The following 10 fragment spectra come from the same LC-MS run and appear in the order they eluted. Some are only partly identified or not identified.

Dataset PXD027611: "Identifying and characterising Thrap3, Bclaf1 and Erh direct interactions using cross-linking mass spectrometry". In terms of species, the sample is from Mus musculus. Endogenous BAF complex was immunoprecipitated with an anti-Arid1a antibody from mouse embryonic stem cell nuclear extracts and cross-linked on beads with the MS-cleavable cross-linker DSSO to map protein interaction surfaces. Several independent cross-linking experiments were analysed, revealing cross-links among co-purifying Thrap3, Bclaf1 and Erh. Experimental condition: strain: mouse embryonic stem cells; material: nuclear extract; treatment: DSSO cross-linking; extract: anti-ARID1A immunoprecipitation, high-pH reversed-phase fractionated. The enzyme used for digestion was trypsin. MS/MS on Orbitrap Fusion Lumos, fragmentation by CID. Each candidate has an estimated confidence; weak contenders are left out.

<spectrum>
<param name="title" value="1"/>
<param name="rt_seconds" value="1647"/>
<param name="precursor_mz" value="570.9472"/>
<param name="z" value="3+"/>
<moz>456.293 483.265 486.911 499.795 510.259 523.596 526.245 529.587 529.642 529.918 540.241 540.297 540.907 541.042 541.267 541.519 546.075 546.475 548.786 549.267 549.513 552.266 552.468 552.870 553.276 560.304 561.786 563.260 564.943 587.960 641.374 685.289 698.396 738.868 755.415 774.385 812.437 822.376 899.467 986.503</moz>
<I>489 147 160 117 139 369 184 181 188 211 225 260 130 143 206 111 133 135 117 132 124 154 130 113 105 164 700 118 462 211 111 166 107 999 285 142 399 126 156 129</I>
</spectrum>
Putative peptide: YASETLQAQSEEAKR
Assignment confidence: 55%
Peak identities: {"564.943": "parent-H2O^3", "738.868": "y13^2", "774.385": "y14^2"}

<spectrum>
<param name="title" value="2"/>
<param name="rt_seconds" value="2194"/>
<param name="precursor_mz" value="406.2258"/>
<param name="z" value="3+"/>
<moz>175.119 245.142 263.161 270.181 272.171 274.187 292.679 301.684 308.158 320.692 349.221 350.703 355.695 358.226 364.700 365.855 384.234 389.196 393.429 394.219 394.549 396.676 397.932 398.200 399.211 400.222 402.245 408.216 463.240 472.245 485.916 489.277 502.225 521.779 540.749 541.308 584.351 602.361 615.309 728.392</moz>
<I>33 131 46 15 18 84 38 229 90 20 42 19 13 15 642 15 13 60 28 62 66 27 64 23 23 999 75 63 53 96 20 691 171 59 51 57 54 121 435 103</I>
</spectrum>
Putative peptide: RSEELLSQVR
Assignment confidence: 99%
Elemental formula: C50H89N17O18 | Cleavages seen: 6 of 9 | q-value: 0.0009
Peak identities: {"175.119": "y1", "245.142": "y4^2", "274.187": "y2", "292.679": "y5-H2O^2", "301.684": "y5^2", "308.158": "b5^2", "349.221": "y6-H2O^2", "355.695": "b6-H2O^2", "358.226": "y6^2", "364.700": "b6^2", "384.234": "y3-H2O", "399.211": "b7-H2O^2", "400.222": "parent-H2O^3", "402.245": "y3", "408.216": "b7^2", "463.240": "b8-H2O^2", "472.245": "b8^2", "489.277": "y4", "502.225": "b4", "521.779": "b9^2", "584.351": "y5-H2O", "602.361": "y5", "615.309": "b5", "728.392": "b6"}

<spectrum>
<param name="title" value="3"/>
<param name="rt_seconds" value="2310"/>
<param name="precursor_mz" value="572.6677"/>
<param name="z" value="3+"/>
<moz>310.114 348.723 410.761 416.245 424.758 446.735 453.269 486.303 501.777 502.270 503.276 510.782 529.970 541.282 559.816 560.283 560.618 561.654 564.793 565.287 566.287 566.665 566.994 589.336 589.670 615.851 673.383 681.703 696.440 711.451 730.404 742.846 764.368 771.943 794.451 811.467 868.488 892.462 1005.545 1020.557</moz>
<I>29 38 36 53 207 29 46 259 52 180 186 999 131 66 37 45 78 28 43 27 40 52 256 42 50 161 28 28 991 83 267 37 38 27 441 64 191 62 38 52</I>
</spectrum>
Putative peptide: KKNQVLHGDPLPLTR
Assignment confidence: 99%
Elemental formula: C76H130N24O21 | Cleavages seen: 9 of 14 | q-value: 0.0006
Peak identities: {"310.114": "HGD internal", "348.723": "y6^2", "416.245": "b7-NH3^2", "424.758": "b7^2", "453.269": "b8^2", "486.303": "y4", "501.777": "b9-H2O^2", "502.270": "b9-NH3^2", "503.276": "y9^2", "510.782": "b9^2", "529.970": "y14^3", "559.816": "y10^2", "566.665": "parent-H2O^3", "566.994": "parent-NH3^3", "615.851": "b11^2", "673.383": "y12^2", "696.440": "y6", "711.451": "b6", "730.404": "y13^2", "794.451": "y14^2", "811.467": "y7", "868.488": "y8", "1005.545": "y9", "1020.557": "b9"}

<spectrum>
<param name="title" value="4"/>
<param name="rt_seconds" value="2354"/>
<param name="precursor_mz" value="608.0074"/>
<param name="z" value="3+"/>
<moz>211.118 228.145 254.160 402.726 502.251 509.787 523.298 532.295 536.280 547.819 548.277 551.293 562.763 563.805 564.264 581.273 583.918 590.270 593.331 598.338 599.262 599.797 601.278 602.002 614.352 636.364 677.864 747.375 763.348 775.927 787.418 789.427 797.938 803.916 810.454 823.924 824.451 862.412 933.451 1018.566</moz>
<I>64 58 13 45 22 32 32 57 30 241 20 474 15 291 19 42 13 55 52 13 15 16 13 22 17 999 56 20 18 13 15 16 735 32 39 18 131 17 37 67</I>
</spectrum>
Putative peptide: ARPPEPRPPSTPAPPVR
Assignment confidence: 90%
Elemental formula: C81H132N26O22 | Cleavages seen: 4 of 16 | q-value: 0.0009
Peak identities: {"211.118": "b2-NH3", "228.145": "b2", "254.160": "RP internal", "402.726": "b7^2", "509.787": "y10^2", "523.298": "a5", "532.295": "y15^3", "551.293": "b5", "602.002": "parent-H2O^3", "636.364": "y12^2", "677.864": "b13^2", "787.418": "b7-NH3", "789.427": "y15-NH3^2", "797.938": "y15^2", "1018.566": "y10"}

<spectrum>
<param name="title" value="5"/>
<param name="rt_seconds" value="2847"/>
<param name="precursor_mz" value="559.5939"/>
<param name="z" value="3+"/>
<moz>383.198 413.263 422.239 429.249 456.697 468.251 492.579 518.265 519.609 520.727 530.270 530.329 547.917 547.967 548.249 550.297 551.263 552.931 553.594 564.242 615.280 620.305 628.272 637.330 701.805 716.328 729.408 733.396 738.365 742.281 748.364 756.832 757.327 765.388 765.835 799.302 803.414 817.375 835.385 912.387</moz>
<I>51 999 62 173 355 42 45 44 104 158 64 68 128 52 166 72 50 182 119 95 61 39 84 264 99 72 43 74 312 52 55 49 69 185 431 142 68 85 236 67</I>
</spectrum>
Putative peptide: HQSEMEGLQSQFQK
Assignment confidence: 99%
Elemental formula: C70H109N21O25S | Cleavages seen: 8 of 13 | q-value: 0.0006
Peak identities: {"383.198": "y6^2", "422.239": "y3", "456.697": "b8^2", "468.251": "y8^2", "520.727": "b9^2", "550.297": "y4", "553.594": "parent-H2O^3", "564.242": "b10^2", "620.305": "y5-NH3", "628.272": "b11^2", "637.330": "y5", "701.805": "b12^2", "742.281": "b6", "748.364": "y6-NH3", "756.832": "b13-H2O^2", "757.327": "b13-NH3^2", "765.388": "y6", "765.835": "b13^2", "799.302": "b7", "912.387": "b8"}

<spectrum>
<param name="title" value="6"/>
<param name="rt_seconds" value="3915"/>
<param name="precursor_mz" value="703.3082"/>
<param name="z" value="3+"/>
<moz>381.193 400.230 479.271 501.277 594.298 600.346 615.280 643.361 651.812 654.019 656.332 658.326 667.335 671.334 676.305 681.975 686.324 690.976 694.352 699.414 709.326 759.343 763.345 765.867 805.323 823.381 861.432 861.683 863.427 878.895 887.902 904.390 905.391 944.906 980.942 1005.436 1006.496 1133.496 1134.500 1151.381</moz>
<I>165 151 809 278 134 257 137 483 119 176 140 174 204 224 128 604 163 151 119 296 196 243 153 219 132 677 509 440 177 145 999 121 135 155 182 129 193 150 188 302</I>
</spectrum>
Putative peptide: M(+15.99)WEDLDDDDPKSVNVGEK
Assignment confidence: 90%
Elemental formula: C88H134N22O36S | Cleavages seen: 8 of 17 | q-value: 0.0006
Peak identities: {"479.271": "y9^2", "594.298": "y11^2", "651.812": "y12^2", "681.975": "parent-CH4SO^3", "709.326": "y13^2", "765.867": "y14^2", "823.381": "y15^2", "878.895": "y16-H2O^2", "887.902": "y16^2", "980.942": "y17^2", "1151.381": "b9"}

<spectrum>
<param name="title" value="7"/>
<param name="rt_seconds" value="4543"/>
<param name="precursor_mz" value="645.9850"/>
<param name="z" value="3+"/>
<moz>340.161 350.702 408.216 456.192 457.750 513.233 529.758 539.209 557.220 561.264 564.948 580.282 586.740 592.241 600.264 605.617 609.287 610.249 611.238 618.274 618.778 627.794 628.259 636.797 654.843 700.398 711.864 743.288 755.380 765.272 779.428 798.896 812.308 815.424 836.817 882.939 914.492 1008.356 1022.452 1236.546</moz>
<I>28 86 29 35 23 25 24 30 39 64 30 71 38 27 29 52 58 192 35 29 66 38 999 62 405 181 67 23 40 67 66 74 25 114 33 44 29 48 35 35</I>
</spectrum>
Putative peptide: GNPASSNPPAEVDPDTVLR
Assignment confidence: 90%
Elemental formula: C81H130N24O31 | Cleavages seen: 8 of 18 | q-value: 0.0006
Peak identities: {"340.161": "b4", "350.702": "y6^2", "408.216": "y7^2", "457.750": "y8^2", "609.287": "PPAEVD internal", "611.238": "b7-NH3", "654.843": "y12^2", "700.398": "y6", "711.864": "y13^2", "755.380": "y14^2", "798.896": "y15^2", "815.424": "y7", "882.939": "y17^2", "914.492": "y8", "1022.452": "b11", "1236.546": "b13"}

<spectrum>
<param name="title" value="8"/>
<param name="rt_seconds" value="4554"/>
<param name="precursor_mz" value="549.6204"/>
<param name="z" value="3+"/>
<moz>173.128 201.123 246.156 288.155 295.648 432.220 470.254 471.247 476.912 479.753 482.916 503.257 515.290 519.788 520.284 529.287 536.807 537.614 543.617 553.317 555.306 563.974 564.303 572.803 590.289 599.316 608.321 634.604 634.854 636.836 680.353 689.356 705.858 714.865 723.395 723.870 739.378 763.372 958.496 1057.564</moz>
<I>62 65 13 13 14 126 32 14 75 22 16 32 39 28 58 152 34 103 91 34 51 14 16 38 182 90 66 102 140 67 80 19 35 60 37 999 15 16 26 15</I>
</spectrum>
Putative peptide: SLSSYAVHIVSAGEAR
Assignment confidence: 99%
Elemental formula: C71H115N21O24 | Cleavages seen: 11 of 15 | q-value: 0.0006
Peak identities: {"173.128": "a2", "201.123": "b2", "246.156": "y2", "288.155": "b3", "295.648": "y6^2", "432.220": "y4", "470.254": "y9^2", "479.753": "b9^2", "482.916": "y14^3", "503.257": "y5", "519.788": "y10^2", "520.284": "b10-H2O^2", "529.287": "b10^2", "543.617": "parent-H2O^3", "555.306": "y11^2", "572.803": "b11^2", "590.289": "y6", "599.316": "b12-H2O^2", "608.321": "b12^2", "636.836": "b13^2", "680.353": "y13^2", "689.356": "y7", "714.865": "y14-H2O^2", "723.870": "y14^2", "958.496": "b9", "1057.564": "b10"}

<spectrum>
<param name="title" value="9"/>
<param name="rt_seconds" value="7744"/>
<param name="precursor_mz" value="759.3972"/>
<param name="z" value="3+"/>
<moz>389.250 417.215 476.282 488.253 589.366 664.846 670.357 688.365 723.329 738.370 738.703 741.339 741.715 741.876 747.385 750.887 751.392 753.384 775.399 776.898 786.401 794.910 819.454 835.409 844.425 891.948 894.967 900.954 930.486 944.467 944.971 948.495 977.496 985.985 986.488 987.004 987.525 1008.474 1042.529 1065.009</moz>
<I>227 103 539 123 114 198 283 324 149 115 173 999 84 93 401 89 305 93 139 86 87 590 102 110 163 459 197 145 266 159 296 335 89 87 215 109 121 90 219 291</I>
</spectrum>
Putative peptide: TAMIATVSPAASNIEETLSTLR
Assignment confidence: 90%
Elemental formula: C96H166N26O35S | Cleavages seen: 9 of 21 | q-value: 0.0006
Peak identities: {"389.250": "y3", "417.215": "b4", "476.282": "y4", "488.253": "b5", "589.366": "y5", "670.357": "b7-H2O", "688.365": "b7", "751.392": "y14^2", "775.399": "b8", "786.401": "y15-NH3^2", "794.910": "y15^2", "819.454": "y7", "894.967": "y17^2", "930.486": "y18^2", "948.495": "y8"}

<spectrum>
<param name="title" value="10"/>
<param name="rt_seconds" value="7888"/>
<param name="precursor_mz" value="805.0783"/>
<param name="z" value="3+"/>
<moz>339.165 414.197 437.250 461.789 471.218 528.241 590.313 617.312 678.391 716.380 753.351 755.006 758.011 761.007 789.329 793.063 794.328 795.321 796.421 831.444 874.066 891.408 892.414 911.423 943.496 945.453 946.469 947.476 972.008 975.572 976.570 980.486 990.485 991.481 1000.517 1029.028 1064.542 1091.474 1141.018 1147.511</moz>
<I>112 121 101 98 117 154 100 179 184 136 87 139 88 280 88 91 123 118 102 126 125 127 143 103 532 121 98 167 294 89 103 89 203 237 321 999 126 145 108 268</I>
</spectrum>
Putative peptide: (+42.01)-AATAGGGPGAAAGAVGAGGAAAASGLAVYR
Assignment confidence: 90%
Elemental formula: C102H165N33O35 | Cleavages seen: 8 of 29 | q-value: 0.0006
Peak identities: {"339.165": "b4-H2O", "414.197": "b5", "437.250": "y3", "471.218": "b6", "528.241": "b7", "678.391": "y6", "753.351": "b10", "943.496": "y23^2", "972.008": "y24^2", "1000.517": "y25^2", "1029.028": "y26^2", "1064.542": "y27^2"}